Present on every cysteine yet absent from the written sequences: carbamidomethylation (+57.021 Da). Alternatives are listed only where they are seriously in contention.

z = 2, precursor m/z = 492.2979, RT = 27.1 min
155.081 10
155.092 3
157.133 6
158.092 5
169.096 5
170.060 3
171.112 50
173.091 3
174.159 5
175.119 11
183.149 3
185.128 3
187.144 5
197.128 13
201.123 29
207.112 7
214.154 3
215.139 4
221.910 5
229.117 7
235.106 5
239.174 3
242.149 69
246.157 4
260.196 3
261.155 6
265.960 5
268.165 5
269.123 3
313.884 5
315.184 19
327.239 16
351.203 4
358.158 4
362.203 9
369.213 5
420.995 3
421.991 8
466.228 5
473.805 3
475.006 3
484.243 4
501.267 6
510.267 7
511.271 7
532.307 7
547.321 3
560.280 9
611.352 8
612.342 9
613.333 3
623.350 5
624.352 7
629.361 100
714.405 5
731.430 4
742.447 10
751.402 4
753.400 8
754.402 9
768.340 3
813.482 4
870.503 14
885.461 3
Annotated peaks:
- y6, 629.361
- b3, 242.149
- b2, 171.112
- y6²⁺, 315.184
- y9, 870.503
- LT-H2O internal, 197.128
- PG internal, 155.081
- y7, 742.447
- y3, 362.203
- y6-H2O, 611.352
- y5, 532.307
- y2, 261.155
- AL-CO internal, 157.133
- PGLT internal, 369.213
- LT-CO internal, 187.144
- LPG internal, 268.165
- LT internal, 215.139
- y8, 813.482
- AL internal, 185.128
- a3, 214.154
Match: LGALPGLTNK (0.99)
Modifications: none | Formula: C44H78N12O13 | Precursor error: +0.1 ppm | Matched intensity: 57% | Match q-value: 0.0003 | Protein match: Small ribosomal subunit protein uS4c (rps4, Q3C1H5) | Position in protein: 15-24 | Observed mass: 982.581 Da

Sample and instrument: The sample analysed here came from Nicotiana benthamiana. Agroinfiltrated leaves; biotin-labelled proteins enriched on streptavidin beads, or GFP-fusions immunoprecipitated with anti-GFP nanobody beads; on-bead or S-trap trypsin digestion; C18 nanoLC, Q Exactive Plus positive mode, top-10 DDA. Sample details: material: leaf; treatment: biotin labelling; time: 30 min; extract: streptavidin enrichment of biotinylated proteins. The peptides result from digestion with trypsin. Peptide fragmentation: HCD.